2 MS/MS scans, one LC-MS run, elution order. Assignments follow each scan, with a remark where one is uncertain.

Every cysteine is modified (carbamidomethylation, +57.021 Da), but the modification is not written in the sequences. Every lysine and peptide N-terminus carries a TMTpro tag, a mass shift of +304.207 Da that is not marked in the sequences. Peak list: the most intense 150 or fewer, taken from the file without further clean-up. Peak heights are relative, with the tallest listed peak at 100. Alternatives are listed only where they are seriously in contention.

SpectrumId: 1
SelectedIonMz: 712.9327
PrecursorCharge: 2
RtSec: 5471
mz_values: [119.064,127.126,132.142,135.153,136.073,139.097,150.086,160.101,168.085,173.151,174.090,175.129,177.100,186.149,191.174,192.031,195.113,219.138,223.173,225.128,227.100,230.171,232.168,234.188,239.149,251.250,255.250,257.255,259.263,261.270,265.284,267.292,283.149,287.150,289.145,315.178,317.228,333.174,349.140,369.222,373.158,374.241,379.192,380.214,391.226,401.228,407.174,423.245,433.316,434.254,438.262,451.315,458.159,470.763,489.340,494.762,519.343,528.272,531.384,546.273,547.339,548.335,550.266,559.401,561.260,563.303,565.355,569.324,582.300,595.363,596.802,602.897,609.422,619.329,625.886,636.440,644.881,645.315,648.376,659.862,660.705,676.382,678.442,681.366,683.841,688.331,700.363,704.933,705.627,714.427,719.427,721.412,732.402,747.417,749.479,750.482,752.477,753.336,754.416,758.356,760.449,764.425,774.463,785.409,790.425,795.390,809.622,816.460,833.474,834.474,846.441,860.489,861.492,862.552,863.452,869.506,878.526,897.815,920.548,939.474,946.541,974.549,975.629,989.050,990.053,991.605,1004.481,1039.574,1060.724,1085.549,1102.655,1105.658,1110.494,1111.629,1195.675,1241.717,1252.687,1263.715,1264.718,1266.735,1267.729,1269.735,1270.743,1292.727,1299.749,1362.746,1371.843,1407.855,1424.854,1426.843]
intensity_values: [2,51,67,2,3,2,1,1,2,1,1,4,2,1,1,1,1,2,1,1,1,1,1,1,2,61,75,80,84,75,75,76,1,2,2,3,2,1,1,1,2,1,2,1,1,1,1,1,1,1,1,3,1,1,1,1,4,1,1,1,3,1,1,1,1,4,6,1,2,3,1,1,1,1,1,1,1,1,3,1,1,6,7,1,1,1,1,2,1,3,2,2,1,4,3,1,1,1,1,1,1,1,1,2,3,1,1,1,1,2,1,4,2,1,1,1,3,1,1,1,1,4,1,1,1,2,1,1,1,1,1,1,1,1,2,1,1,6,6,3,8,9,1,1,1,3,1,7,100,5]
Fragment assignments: 451.315 is y1 +K, 565.355 is y2 +N, 678.442 is y3 +I, 749.479 is y4 +A, 878.526 is y5 +E, 991.605 is y6 +L, 434.254 is b1 +E, 547.339 is b2 +L, 676.382 is b3 +E, 747.417 is b4 +A, 860.489 is b5 +I, 974.549 is b6 +N, 548.335 is y2-NH3, 519.343 is a2, 648.376 is a3, 719.427 is a4, 946.541 is a6, 1424.854 is precursor, 127.126 is tag reporter, 132.142 is tag reporter, 135.153 is tag reporter, 750.482 is y4+i, 861.492 is b5+i
Rank 1: ELEAINK
P(correct): 55%
Alternative assignments: ELEALNK, 20%
Precursor neutral mass: 1423.851 Da

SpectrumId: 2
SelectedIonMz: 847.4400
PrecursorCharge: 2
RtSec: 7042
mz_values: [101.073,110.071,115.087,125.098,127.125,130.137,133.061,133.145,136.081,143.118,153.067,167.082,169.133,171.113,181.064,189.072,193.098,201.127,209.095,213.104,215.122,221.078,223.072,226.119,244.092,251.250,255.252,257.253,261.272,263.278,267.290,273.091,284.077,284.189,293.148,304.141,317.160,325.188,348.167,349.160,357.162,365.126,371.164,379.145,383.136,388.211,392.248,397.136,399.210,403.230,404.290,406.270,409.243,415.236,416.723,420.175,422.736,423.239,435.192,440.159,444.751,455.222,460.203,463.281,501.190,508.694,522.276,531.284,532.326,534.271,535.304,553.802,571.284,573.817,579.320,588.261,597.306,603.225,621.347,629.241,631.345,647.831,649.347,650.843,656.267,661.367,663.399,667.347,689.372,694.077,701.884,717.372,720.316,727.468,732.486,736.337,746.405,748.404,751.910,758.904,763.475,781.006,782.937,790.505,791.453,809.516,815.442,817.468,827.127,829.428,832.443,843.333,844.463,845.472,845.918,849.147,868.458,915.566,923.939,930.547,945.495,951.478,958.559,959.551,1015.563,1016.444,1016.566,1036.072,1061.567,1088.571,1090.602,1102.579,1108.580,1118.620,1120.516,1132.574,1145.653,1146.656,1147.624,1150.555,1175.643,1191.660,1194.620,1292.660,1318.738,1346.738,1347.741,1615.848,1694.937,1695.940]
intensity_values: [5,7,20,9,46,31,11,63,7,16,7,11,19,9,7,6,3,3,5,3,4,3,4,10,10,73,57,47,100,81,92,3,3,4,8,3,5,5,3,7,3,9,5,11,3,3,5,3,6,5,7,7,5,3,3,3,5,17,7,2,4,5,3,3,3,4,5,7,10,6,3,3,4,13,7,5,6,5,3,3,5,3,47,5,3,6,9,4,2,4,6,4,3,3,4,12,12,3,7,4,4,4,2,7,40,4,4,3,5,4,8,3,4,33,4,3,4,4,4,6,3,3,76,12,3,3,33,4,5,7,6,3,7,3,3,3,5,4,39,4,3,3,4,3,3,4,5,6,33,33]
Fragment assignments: 435.192 is y4, 736.337 is y7 +MGL, 406.270 is b1 +T, 535.304 is b2 +E, 649.347 is b3 +N, 746.405 is b4 +P, 845.472 is b5 +V, 958.559 is b6 +I, 1346.738 is b10, 244.092 is y2-NH3, 588.261 is y6-NH3, 631.345 is b3-H2O, 621.347 is a3, 1318.738 is a10, 101.073 is Q immonium, 127.125 is tag reporter, 130.137 is tag reporter, 133.145 is tag reporter, 1347.741 is b10+i
Rank 1: TENPVIMGLSSQN
P(correct): 99%
Modifications: only the fixed ones | Monoisotopic mass: 1692.8677 Da | Mass error: -1.3 ppm | Bond coverage: 8 of 12 | Protein's organism: Cricetulus griseus | Precursor neutral mass: 1692.865 Da | Residues whose order the peaks leave open: M7-L9, S11-N13

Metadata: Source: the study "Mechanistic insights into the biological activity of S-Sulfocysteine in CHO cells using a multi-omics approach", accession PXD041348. The sample was obtained from Cricetulus griseus. The peptides result from digestion with trypsin. What were the spectra measured on? timsTOF Pro.